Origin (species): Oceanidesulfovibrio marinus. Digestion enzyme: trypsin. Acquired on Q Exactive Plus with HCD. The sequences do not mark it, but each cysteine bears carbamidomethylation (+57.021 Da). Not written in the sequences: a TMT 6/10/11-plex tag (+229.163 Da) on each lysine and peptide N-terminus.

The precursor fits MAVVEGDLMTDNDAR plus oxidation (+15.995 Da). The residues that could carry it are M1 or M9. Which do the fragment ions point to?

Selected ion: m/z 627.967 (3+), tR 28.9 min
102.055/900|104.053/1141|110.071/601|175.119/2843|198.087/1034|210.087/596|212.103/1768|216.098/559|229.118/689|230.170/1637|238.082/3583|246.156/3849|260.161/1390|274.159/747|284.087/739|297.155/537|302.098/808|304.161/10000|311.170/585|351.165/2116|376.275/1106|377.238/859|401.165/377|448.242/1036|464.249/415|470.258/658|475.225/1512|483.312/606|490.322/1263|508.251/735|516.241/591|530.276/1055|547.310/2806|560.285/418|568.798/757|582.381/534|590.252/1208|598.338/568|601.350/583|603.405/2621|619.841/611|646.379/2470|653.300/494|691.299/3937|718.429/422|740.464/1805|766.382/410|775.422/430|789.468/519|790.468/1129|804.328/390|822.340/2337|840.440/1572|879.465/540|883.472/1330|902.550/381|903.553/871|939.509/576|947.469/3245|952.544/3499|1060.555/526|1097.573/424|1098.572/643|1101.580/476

The site that agrees with b3 at 547.310, b4 at 646.379 and b7 at 947.469 is M1 and not M9. Site assignment: M1 (M(+15.99)AVVEGDLMTDNDAR).

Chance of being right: 0.99
Fragment annotation: 102.055 immonium E, 104.053 immonium M, 175.119 y1, 230.170 cleaved tag, 246.156 y2, 284.087 internal-EGD-H2O, 302.098 internal-EGD, 401.165 internal-VEGD, 448.242 b2, 475.225 y4, 483.312 b3-CH4SO, 547.310 b3, 582.381 b4-CH4SO, 590.252 y5, 646.379 b4, 691.299 y6, 775.422 b5, 804.328 y7-H2O, 822.340 y7, 883.472 b7-CH4SO, 947.469 b7, 1060.555 b8
Apparently also in the isolation window: FLLHPDER/2 at m/z 628.35, with 304.161 y2, 490.322 b2, 516.241 y4, 603.405 b3, 653.300 y5, 740.464 b4, 766.382 y6, 879.465 y7, 952.544 b6